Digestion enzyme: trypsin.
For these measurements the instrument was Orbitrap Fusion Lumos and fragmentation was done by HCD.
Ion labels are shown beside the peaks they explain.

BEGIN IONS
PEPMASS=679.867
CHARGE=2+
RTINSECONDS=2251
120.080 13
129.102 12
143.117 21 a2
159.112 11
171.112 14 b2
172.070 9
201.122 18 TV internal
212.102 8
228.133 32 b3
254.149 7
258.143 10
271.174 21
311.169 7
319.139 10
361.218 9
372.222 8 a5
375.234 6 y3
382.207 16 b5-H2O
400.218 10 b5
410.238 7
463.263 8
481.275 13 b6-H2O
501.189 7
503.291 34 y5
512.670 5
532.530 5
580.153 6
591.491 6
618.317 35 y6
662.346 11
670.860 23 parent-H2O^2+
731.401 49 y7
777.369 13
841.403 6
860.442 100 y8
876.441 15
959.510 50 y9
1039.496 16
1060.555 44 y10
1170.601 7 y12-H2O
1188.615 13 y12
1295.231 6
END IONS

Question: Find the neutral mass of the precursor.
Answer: 1357.719 Da; that is (m/z − 1.00728) times 2.

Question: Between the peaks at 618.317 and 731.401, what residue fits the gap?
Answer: The spacing of 113.084 matches leucine or isoleucine (L/I), whose residue mass is 113.084.

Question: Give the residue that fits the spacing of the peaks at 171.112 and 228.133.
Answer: A gap of 57.021 fits glycine (G), residue mass 57.021.

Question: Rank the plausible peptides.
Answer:
* GLGATVELDGATVR: 99%
Probably mixed in: NGFYVDSVDSVR [z=2] - b2 172.070; b3 319.139; y3 361.218; y6 662.346; y7 777.369; y8 876.441; y9 1039.496